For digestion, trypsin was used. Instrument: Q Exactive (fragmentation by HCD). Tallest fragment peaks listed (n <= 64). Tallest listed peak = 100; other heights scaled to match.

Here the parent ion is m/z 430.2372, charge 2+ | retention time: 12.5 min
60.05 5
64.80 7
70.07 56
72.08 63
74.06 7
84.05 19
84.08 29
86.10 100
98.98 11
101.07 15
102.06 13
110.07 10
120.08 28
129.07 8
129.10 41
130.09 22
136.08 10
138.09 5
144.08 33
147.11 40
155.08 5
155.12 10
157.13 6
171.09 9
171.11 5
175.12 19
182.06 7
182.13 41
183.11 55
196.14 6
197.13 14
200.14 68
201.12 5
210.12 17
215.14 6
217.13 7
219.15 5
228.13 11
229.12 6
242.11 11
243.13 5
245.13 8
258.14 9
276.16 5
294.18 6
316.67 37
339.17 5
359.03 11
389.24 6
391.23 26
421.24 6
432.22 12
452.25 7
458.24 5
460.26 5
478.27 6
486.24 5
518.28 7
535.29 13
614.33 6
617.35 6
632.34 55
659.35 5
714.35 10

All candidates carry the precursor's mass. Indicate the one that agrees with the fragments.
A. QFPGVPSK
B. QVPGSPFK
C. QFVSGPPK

Option: B; peptide: QVPGSPFK.

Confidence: 0.99
Peak annotations: imm(S) at 60.05; imm(P) at 70.07; imm(V) at 72.08; imm(Q-17) at 84.05; imm(K-17) at 84.08; a1 at 101.07; imm(F) at 120.08; y1-18 at 129.10; y1-17 at 130.09; y1 at 147.11; int PG at 155.08; int VP at 197.13; a2 at 200.14; b2-18 at 210.12; int PF-28 at 217.13; b2 at 228.13; int PGS at 242.11; int PF at 245.13; y2 at 294.18; y6^2 at 316.67; int PGSP at 339.17; y3 at 391.23; y4-18 at 460.26; y4 at 478.27; int PGSPF at 486.24; y5 at 535.29; y6-18 at 614.33; y6 at 632.34